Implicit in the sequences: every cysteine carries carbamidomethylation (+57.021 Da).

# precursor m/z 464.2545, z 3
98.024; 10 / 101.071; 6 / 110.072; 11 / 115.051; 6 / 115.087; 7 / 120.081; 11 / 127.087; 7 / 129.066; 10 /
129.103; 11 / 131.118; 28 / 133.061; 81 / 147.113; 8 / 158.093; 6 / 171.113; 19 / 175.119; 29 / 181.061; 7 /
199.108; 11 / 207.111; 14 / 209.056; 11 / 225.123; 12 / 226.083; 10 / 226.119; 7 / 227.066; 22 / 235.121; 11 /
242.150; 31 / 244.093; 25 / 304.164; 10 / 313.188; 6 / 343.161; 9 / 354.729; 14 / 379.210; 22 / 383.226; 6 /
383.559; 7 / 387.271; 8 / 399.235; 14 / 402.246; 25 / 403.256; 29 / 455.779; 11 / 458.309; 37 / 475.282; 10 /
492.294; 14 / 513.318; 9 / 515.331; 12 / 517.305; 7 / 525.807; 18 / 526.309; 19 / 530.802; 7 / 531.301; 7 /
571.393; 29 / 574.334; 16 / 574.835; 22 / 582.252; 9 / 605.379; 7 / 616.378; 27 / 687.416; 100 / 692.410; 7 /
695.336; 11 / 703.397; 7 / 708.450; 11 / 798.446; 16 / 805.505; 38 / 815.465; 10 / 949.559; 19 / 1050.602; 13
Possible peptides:
1) DQPTGSPHIALVR [0.99]
Error: +3.7 ppm
Intensity explained: 39%
Bonds covered: 9 of 12
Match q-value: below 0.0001
Source protein: 3,4-dihydroxy-2-butanone 4-phosphate synthase (ribB, A0A1R1J461)
Peak identities:
805.505	y7
458.309	y4
571.393	y5
175.119	y1
403.256	y7++
244.093	b2
227.066	b2-NH3
574.835	y11++ M+1
526.309	y10++ M+1
949.559	y9
525.807	y10++
574.334	y11++
354.729	y6++
1050.602	y10
708.450	y6
110.072	imm H
226.083	b2-H2O
475.282	y9++
343.161	PTGS internal
387.271	y3
383.559	y11+++ M+1
383.226	y11+++
158.093	y1-NH3
101.071	imm Q

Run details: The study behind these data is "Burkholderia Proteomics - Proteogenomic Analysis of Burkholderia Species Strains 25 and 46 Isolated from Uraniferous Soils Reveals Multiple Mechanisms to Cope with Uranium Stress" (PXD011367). The analysed material came from Burkholderia sp. H5.7(2011). Experimental condition: strain: SRS-46; genome: SAMN08567954; material: cells; treatment: untreated (no uranium); dose: 0 µM uranium; time: 1 day; medium: 4 M medium with 0.04% yeast extract. The peptides result from digestion with trypsin. Spectra from Q Exactive.